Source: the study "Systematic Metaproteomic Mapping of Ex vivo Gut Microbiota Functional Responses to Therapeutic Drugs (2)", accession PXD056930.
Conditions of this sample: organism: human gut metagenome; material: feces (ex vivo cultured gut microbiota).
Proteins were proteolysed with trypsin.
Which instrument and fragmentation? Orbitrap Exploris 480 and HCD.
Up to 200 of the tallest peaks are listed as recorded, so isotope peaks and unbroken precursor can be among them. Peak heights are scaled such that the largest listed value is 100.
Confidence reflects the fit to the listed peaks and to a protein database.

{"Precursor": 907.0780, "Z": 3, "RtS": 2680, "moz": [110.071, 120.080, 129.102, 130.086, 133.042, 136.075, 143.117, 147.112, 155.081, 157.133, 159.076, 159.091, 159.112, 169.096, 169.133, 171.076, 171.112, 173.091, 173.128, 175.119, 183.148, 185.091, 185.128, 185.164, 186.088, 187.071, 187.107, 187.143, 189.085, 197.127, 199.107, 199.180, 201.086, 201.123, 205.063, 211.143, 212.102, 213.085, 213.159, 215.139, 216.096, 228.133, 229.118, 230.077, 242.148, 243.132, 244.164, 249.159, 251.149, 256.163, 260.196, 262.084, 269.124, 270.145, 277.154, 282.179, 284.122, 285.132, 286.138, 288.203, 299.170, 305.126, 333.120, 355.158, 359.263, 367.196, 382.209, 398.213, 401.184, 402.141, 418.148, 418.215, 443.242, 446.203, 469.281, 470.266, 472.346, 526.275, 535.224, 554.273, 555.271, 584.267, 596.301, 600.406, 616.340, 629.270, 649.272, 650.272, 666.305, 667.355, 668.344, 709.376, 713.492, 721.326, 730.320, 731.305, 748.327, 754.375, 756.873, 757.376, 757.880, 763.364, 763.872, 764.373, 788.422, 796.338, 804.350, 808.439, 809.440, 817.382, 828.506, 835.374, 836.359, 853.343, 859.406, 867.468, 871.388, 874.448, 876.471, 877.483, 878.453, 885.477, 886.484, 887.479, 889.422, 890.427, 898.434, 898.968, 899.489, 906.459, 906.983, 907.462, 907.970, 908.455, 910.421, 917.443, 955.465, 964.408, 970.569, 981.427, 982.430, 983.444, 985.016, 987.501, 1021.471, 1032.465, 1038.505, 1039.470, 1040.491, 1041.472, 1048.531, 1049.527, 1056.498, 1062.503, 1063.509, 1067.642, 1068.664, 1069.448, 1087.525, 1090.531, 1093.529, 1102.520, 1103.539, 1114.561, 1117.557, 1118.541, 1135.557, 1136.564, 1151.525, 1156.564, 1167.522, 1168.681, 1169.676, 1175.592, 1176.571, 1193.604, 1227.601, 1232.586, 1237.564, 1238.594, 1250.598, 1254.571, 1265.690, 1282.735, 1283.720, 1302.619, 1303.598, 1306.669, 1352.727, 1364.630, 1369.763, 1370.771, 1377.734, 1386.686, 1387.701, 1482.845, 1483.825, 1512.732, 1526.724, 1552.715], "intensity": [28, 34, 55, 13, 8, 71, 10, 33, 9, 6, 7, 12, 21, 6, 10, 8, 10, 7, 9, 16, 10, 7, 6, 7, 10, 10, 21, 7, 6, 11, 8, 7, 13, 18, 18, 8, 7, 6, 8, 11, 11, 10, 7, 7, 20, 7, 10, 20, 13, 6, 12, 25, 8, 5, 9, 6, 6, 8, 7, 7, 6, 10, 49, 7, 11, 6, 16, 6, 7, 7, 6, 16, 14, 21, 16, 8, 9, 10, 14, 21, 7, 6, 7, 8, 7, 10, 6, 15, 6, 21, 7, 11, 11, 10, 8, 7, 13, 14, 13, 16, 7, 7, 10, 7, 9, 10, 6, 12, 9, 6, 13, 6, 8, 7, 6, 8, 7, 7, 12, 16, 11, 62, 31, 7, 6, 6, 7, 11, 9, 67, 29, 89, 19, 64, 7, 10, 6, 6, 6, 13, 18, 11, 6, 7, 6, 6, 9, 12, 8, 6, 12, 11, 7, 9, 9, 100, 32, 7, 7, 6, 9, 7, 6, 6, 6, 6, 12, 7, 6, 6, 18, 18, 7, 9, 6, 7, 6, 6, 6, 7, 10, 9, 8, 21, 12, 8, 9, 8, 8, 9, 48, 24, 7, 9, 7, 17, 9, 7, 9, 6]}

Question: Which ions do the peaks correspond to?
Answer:
469.281: y4
616.340: y5 +F
788.422: y7 +TA
885.477: y8 +P
443.242: y8^2
1048.531: y9 +Y
1135.557: y10 +S
1250.598: y11 +D
1364.630: y12 +N
1552.715: y14 +ST
187.107: b2 +VS
721.326: b7
835.374: b8 +N
982.430: b9 +F
1039.470: b10 +G
1167.522: b11 +Q
584.267: b11^2
1254.571: b12 +S
836.359: b16^2
201.123: y2-H2O
867.468: y8-H2O
1117.557: y10-H2O
1232.586: y11-H2O
169.096: b2-H2O
964.408: b9-H2O
159.112: a2
256.163: a3
270.145: PTA internal
398.213: FHL internal
535.224: PNDHA internal
554.273: PTAFH internal
667.355: PTAFHL internal
110.071: imm H
120.080: imm F
136.075: imm Y
555.271: PTAFH internal+i
886.484: y8+i
1049.527: y9+i
1136.564: y10+i

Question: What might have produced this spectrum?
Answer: VSPNDHANFGQSTNDSYPTAFHLSL (confident)

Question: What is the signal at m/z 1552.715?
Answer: m/z 1552.715 is labelled y14, which refers to the last 14 residues (STNDSYPTAFHLSL), charge 1+.

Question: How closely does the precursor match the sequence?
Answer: Expected m/z 907.0843; deviation -6.9 ppm.

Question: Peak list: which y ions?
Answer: y4, y5, y7, y8, y9, y10, y11, y12 and y14.